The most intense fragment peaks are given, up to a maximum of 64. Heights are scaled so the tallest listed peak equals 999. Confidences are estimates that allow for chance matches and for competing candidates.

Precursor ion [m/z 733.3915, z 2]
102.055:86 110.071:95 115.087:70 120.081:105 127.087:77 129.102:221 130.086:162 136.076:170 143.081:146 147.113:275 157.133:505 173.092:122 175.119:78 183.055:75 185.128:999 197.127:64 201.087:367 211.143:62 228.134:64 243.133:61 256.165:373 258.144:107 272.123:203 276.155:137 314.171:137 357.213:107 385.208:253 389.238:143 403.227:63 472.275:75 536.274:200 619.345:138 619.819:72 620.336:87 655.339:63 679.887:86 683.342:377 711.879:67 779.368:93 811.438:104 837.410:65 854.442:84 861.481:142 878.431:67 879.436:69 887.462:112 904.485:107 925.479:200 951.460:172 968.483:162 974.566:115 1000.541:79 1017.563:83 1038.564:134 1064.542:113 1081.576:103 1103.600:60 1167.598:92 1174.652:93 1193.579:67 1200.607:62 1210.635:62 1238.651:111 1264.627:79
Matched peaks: -
Top candidate: no reliable match
Neutral mass: 1464.768 Da

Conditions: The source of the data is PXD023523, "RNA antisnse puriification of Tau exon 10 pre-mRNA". organism=Homo sapiens. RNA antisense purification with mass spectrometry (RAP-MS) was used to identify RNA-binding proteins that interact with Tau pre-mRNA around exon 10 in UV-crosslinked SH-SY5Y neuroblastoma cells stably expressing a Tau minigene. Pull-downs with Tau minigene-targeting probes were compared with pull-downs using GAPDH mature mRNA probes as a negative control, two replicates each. The sample: strain: SH-SY5Y; material: cells; genotype: stably expressing Tau minigene; treatment: Tau minigene pre-mRNA probe pull-down; extract: RNA antisense purification after UV crosslinking. The proteins underwent trypsin digestion. The instrument was Q Exactive HF, and the fragmentation method was HCD.